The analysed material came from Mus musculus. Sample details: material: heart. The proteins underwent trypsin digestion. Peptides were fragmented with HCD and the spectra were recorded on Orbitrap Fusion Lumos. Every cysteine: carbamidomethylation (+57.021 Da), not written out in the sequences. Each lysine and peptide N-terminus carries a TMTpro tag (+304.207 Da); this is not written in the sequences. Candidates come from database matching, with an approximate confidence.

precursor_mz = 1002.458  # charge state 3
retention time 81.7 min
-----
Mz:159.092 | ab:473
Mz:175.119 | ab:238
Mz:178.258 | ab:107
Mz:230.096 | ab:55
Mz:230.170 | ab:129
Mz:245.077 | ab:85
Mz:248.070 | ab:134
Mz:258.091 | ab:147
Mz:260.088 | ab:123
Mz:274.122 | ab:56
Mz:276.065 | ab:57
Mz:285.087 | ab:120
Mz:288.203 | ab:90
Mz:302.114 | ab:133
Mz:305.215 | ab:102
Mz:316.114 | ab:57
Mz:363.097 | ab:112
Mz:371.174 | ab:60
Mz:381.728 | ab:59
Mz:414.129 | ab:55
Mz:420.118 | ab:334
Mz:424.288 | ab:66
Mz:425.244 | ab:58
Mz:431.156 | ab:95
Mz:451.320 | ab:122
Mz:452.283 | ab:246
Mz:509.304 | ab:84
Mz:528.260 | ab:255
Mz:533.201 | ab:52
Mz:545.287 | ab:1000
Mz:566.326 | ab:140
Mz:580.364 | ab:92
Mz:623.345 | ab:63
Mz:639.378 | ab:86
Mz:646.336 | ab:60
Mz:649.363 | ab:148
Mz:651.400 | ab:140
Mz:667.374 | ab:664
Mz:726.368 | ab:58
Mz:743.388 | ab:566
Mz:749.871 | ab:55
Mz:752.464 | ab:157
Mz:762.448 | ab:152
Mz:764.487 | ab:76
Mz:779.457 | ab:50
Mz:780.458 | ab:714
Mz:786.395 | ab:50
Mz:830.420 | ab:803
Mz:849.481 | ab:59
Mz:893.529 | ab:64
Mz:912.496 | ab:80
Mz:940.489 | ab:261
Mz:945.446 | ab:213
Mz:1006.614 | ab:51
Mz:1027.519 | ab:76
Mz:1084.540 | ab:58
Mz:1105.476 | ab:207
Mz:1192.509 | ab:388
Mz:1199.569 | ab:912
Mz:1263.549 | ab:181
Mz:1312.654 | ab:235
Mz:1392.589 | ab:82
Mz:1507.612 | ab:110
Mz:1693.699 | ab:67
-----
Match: FGGTICSGDIWDEASCDSPTPCLR
Posterior probability: 0.99
Mods: only the fixed ones; Chemical formula: C120[13C]7H194N32[15N]2O44S3; Source protein: Complement component C8 alpha chain (C8a, Q8K182); Residues: 69-92; Precursor neutral mass: 3004.352 Da
Annotation:
mz,ion
545.287,y4
1199.569,b9
830.420,y7
780.458,b5
667.374,b4
743.388,y6
159.092,immonium W
1192.509,y10
420.118,CSGD internal
940.489,b6
528.260,y4-NH3
452.283,b1
175.119,y1
1312.654,b10
945.446,y8
1105.476,y9
1263.549,y11
752.464,a5
762.448,b5-H2O
649.363,b4-H2O
258.091,PC internal
566.326,b3
248.070,CS internal
302.114,WD internal
260.088,SGD internal
363.097,SCD internal
1507.612,y13
305.215,whole tag
431.156,WDE internal
288.203,y2
639.378,a4
245.077,DE internal
509.304,b2
1392.589,y12
912.496,a6
1027.519,b7
1693.699,y14
424.288,a1
646.336,y5
371.174,PCL internal
1084.540,b8
276.065,CD internal
316.114,DEA internal
274.122,IC internal
230.096,PC-CO internal